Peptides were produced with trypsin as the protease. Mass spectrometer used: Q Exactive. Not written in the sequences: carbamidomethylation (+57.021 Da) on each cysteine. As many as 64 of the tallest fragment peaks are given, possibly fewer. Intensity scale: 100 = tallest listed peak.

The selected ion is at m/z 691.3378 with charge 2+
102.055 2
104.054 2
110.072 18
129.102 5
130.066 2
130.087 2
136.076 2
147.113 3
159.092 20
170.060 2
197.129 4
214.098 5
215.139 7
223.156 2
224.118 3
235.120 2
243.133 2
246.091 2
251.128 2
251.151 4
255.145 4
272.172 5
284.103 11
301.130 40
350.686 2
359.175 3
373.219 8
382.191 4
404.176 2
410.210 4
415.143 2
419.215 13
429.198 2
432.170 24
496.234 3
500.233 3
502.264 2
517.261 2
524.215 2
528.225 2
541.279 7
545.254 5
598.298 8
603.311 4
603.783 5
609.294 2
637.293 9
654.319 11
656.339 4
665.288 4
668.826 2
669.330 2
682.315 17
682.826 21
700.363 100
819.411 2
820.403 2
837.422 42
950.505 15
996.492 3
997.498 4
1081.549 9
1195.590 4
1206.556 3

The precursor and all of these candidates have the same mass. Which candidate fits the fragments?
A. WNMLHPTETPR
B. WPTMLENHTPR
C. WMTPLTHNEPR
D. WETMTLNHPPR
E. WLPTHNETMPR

A, which is WNMLHPTETPR. Matched b and y ions by option: 17 for A, 5 for B, 3 for C, 3 for D and 3 for E.

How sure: 99%
Annotated peaks:
700.363,y6
837.422,y7
301.130,b2
432.170,b3
682.826,precursor-NH3++
159.092,imm W
110.072,imm H
682.315,b5
950.505,y8
419.215,y7++
284.103,b2-NH3
654.319,a5
1081.549,y9
598.298,y10++
373.219,y3
541.279,y9++
545.254,b4
272.172,y2
255.145,y2-NH3
410.210,y7-H2O++
382.191,int. MLH
603.311,y5
665.288,b5-NH3
251.151,int. LH
1195.590,y10
359.175,int. NML
496.234,int. NMLH
246.091,int. NM
517.261,a4
350.686,y6++
235.120,int. HP
415.143,b3-NH3
102.055,imm E
819.411,y7-H2O
104.054,imm M
528.225,b4-NH3
502.264,y4
404.176,a3
820.403,y7-NH3
429.198,int. PTET
223.156,int. LH-CO